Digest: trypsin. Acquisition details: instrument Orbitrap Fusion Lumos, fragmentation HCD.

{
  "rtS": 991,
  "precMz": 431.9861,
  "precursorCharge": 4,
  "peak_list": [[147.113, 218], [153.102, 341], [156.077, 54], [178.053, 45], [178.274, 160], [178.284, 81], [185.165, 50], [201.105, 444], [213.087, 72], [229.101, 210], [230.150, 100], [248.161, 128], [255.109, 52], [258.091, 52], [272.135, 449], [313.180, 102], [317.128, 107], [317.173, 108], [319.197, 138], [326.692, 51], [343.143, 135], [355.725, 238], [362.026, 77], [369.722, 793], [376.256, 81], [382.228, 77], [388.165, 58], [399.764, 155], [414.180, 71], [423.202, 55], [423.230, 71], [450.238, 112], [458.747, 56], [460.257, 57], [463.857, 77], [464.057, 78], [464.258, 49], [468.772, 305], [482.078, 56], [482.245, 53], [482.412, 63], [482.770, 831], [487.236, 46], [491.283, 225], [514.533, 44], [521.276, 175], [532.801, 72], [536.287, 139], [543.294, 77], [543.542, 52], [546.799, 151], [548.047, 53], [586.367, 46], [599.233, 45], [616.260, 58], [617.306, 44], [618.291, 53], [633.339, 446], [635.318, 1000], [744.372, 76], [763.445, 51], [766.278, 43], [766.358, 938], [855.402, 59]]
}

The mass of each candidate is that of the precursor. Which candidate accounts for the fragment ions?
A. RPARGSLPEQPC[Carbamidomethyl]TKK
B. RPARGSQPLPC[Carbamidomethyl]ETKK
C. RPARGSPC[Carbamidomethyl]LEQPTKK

Option A. Matched b and y ions stand at 9 for A, 3 for B and 3 for C.

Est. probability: 0.98
Peak assignments:
y1 +K 147.113
y3 +TK 376.256
y4 +C[Carbamidomethyl] 536.287
y5 +P 633.339
y5^2 317.173
b6^2 313.180
b7^2 +L 369.722
b9^2 +PE 482.770
b10^2 +Q 546.799
y6-NH3 744.372
internal-PC[Carbamidomethyl]TK 487.236